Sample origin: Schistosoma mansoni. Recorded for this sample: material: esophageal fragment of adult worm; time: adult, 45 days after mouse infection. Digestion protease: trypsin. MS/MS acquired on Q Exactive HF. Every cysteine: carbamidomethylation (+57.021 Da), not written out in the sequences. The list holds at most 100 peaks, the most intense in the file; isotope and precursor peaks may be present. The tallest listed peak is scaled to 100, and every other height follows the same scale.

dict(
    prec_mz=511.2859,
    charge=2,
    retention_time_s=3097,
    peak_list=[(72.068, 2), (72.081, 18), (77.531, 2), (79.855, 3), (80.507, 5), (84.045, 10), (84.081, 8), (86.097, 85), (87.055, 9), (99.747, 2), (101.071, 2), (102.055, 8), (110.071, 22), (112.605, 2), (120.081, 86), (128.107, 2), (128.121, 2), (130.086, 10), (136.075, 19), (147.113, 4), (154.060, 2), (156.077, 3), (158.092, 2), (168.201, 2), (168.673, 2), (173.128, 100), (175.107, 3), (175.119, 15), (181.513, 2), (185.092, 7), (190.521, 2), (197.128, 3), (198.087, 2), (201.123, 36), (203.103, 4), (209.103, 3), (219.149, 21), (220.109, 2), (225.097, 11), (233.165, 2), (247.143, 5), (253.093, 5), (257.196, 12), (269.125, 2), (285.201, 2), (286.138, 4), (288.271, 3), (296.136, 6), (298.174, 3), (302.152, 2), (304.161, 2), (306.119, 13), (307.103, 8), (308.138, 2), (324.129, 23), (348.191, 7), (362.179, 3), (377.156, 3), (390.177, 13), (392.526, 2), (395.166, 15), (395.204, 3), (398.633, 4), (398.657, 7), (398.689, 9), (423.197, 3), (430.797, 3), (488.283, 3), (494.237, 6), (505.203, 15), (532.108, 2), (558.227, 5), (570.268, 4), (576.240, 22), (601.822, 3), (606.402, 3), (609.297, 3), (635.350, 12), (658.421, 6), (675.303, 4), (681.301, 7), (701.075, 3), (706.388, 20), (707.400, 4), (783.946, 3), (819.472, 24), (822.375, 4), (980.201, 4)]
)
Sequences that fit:
1. TTLAFALER, confident, 99%
Molecular formula: C46H76N12O14
Share of listed intensity explained: 34%
Protein match: Putative adenylsulfate kinase (G4VMD4)
Residues: 41-49
Protein's organism: Schistosoma mansoni
Precursor neutral mass: 1020.557 Da
Peak labels:
175.119,y1 +R
304.161,y2 +E
488.283,y4 +AL
635.350,y5 +F
706.388,y6 +A
819.472,y7 +L
203.103,b2 +TT
158.092,y1-NH3
185.092,b2-H2O
298.174,b3-H2O
175.107,a2
84.045,imm E-H2O
86.097,imm L/I
102.055,imm E
120.081,imm F